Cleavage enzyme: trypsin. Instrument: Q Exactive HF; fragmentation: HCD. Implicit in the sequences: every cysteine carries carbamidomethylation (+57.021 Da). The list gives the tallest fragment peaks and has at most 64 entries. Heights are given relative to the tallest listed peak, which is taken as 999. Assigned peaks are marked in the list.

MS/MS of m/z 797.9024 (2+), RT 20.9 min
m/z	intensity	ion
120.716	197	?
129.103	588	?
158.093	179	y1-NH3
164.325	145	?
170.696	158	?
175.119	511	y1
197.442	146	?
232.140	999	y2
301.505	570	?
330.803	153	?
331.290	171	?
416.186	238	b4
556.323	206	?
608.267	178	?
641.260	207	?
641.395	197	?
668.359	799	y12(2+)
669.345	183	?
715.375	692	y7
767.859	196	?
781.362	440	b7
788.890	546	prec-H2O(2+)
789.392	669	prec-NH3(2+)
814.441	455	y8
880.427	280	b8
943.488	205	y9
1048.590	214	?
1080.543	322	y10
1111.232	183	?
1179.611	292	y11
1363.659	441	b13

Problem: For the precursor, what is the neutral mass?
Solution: 1593.790 Da; that is (m/z − 1.00728) times 2.

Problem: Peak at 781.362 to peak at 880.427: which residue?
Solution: The spacing of 99.065 matches valine (V), whose residue mass is 99.068.

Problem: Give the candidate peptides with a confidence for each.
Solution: SGDRVHEVPVTGEGR, high

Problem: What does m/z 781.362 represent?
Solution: The peak at m/z 781.362 is the ion b7, which here means the first 7 residues (SGDRVHE), charge 1+.

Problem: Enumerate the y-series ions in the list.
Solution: y1, y2, y7, y8, y9, y10, y11 and y12.